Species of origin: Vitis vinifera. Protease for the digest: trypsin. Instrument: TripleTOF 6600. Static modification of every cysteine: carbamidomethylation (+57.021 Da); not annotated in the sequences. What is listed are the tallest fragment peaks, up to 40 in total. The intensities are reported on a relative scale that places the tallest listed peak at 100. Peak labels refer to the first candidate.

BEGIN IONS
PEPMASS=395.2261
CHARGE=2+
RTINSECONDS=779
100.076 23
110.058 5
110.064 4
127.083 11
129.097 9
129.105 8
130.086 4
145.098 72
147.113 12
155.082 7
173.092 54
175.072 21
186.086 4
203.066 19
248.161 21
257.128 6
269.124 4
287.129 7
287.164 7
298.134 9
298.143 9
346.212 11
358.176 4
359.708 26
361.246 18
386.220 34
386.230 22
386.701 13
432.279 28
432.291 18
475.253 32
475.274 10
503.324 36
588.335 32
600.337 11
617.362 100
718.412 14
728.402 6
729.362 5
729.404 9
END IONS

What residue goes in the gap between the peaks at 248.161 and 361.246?
Peak-to-peak difference 113.085; matches leucine or isoleucine (L/I), residue mass 113.084.

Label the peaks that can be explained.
{"y1 +K": 147.11, "y2 +T": 248.16, "y3 +L": 361.25, "y4 +A": 432.28, "y5 +A": 503.32, "y6 +N": 617.36, "y7 +T": 718.41, "y7++": 359.71, "b2 +AT": 173.09, "b4 +NA": 358.18, "y1-H2O": 129.11, "y1-NH3": 130.09, "y6-NH3": 600.34, "b2-H2O": 155.08, "b3-H2O": 269.12, "a2": 145.10, "parent-H2O++": 386.22, "internal NA": 186.09, "internal NAA": 257.13}

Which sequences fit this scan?
ATNAALTK
Certainty: 99%

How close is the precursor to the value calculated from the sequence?
The theoretical m/z is 395.2269, which gives an error of -2.0 ppm.

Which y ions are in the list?
y1, y2, y3, y4, y5, y6 and y7.